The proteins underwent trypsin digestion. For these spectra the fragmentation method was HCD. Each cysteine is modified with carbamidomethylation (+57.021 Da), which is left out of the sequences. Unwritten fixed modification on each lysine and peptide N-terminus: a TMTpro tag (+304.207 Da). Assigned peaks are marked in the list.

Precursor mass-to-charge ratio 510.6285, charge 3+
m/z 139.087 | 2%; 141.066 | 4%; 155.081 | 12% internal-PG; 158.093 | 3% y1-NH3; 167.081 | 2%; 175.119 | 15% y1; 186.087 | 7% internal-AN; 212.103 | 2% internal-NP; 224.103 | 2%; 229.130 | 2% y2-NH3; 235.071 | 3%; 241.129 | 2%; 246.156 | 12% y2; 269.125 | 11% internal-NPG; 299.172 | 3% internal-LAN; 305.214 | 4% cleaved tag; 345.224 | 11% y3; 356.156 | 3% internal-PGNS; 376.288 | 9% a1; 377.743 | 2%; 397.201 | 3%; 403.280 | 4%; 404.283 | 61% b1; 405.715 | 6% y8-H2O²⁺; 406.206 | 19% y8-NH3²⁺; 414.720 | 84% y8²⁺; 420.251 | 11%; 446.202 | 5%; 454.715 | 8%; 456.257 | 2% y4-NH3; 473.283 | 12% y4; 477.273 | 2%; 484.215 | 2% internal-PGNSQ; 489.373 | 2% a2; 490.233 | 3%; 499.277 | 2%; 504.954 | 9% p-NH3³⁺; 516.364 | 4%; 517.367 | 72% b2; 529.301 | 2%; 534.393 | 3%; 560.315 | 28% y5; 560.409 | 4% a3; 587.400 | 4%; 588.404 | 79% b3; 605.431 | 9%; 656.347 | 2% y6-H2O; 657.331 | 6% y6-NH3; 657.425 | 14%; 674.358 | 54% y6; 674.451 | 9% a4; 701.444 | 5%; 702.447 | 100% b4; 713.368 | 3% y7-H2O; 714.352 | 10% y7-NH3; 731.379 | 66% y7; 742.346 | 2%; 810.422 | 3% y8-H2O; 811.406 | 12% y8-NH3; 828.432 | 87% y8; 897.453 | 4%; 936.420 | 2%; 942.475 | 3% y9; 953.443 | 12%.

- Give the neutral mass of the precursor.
  Multiplying (m/z − 1.00728) by 3 gives a neutral mass of 1528.864 Da.

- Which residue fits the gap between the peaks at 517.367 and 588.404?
  A gap of 71.037 fits alanine (A), residue mass 71.037.

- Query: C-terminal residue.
  Arginine, i.e. R.

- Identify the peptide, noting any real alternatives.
  VLANPGNSQVAR, 0.99

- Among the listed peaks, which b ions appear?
  b1, b2, b3 and b4.

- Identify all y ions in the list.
  y1, y2, y3, y4, y5, y6, y7, y8 and y9.